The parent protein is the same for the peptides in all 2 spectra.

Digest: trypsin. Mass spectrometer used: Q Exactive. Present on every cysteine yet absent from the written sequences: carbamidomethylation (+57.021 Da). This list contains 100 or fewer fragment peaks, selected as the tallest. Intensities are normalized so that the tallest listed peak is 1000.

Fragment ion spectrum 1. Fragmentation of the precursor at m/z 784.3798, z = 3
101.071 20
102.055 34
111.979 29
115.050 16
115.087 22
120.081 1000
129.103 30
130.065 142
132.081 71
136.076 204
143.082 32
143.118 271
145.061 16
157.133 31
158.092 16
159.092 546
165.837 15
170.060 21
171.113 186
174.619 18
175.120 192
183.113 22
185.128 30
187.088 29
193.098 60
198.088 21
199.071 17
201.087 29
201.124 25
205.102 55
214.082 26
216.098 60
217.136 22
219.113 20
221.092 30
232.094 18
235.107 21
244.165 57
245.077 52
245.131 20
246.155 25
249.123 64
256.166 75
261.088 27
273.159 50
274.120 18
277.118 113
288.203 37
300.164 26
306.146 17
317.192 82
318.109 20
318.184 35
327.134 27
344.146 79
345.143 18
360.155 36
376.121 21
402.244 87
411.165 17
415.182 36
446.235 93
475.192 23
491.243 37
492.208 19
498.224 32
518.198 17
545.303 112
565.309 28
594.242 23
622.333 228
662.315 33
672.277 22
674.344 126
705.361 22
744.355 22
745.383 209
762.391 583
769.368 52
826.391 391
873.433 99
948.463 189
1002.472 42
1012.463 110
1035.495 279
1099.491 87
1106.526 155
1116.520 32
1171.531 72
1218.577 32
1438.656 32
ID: AAIMDEVAIGYTNEQAEVEAAR
Reliability: secure
Fragment annotation: Imm-Q = 101.071, Imm-E = 102.055, a2 = 115.087, Imm-Y = 136.076, b2 = 143.082, y1-NH3 = 158.092, y1 = 175.120, y2 = 246.155, b3 = 256.166, y5++ = 273.159, y3-NH3 = 300.164, y3 = 317.192, y4 = 446.235, y5 = 545.303, y6 = 674.344, y7 = 745.383, y8 = 873.433, y9 = 1002.472, y10-NH3 = 1099.491, y10 = 1116.520
Likely also present: AVFESGAGSSGSFASWGM[Oxidation]GYNIR, 3+, precursor 785.35. Ions: b2 = 171.113, y2 = 288.203, y3 = 402.244, y4 = 565.309, y5 = 622.333, b7 = 662.315, y6 = 769.368, y7 = 826.391, y8 = 1012.463

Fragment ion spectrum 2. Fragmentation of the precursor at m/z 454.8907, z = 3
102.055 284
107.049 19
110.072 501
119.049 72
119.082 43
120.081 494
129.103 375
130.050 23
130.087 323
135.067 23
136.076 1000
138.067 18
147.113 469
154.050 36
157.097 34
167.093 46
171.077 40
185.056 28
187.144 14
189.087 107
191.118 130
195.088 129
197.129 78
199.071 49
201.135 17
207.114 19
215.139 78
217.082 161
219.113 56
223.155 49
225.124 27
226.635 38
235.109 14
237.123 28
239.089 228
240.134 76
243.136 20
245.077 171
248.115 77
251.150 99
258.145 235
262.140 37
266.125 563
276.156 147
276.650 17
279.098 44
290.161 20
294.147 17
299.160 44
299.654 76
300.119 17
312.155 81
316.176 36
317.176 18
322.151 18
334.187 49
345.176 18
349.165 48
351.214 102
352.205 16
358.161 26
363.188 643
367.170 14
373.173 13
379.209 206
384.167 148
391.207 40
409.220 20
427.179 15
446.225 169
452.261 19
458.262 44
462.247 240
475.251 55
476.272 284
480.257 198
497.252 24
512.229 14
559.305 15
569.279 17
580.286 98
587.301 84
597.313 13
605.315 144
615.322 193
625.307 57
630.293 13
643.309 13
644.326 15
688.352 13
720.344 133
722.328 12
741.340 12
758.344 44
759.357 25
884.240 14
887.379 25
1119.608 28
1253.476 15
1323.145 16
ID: AGHLTYDELSEK
Reliability: secure
Fragment annotation: Imm-E = 102.055, Imm-H = 110.072, y1-H2O = 129.103, y1-NH3 = 130.087, Imm-Y = 136.076, y1 = 147.113, internal GH-CO = 167.093, internal LT-CO = 187.144, internal SE-CO = 189.087, internal GH = 195.088, internal LT-H2O = 197.129, internal SE-H2O = 199.071, internal LT = 215.139, internal SE = 217.082, internal HL-CO = 223.155, internal EL-H2O = 225.124, internal EL = 243.136, internal DE = 245.077, b3-H2O = 248.115, internal HL = 251.150, y2-H2O = 258.145, b3 = 266.125, y2 = 276.156, internal YD = 279.098, y3-H2O = 345.176, a4 = 351.214, internal DEL = 358.161, y3 = 363.188, b4 = 379.209, internal GHLT = 409.220, a5 = 452.261, y4-H2O = 458.262, b5-H2O = 462.247, y4 = 476.272, b5 = 480.257, y5-H2O = 587.301, y5 = 605.315, b6-H2O = 625.307, y6 = 720.344, b7 = 758.344

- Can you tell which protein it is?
  Oxidoreductase (gltA, S5ZM04, Treponema pedis).

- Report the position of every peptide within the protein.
  AGHLTYDELSEK (11-22), AAIMDEVAIGYTNEQAEVEAAR (57-78).

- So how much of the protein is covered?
  34 of 505 residues (7%).